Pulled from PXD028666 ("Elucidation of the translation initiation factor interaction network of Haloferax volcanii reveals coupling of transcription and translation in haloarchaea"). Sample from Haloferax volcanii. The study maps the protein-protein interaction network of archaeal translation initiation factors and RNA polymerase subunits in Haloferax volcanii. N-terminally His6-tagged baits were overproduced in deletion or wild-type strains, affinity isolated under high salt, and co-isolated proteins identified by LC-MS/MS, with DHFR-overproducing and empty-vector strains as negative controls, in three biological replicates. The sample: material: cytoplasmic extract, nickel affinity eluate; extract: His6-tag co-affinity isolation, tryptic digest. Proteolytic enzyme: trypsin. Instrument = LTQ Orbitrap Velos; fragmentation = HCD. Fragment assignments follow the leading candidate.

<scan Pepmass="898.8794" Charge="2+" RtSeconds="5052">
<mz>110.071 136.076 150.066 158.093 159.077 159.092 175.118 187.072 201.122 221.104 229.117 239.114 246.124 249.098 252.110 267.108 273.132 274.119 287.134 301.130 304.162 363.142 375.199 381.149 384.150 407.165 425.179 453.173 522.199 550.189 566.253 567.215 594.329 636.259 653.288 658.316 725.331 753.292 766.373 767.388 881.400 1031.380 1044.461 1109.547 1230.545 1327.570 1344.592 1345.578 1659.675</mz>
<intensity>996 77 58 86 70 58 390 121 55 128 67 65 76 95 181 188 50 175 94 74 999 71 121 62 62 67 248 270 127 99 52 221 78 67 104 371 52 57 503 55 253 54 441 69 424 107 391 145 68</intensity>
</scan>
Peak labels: 304.162 -> y2, 110.071 -> imm(H), 766.373 -> y6, 1044.461 -> y8, 1230.545 -> y9, 1344.592 -> y10, 175.118 -> y1, 453.173 -> b4, 881.400 -> y7, 425.179 -> a4, 567.215 -> b5, 267.108 -> internal-EH, 252.110 -> internal-HN, 187.072 -> b2, 1327.570 -> y10-NH3, 653.288 -> y5, 550.189 -> b5-NH3, 249.098 -> internal-EH-H2O, 287.134 -> y2-NH3, 158.093 -> y1-NH3, 136.076 -> imm(Y), 301.130 -> internal-NW, 363.142 -> internal-EHN-H2O, 159.077 -> a2, 229.117 -> internal-DL, 636.259 -> y5-NH3, 239.114 -> internal-EH-CO, 381.149 -> internal-EHN, 159.092 -> imm(W), 753.292 -> b6, 201.122 -> internal-LS, 1031.380 -> b8, 566.253 -> y4, 273.132 -> internal-NW-CO
Putative IDs:
1. GEEHNWYDLSFDER [near certain]
Chemical formula: C79H105N21O28 | Monoisotopic mass: 1795.7438 Da | Precursor mass error: +0.3 ppm | Bonds covered: 10 of 13 | Measured neutral mass: 1795.744 Da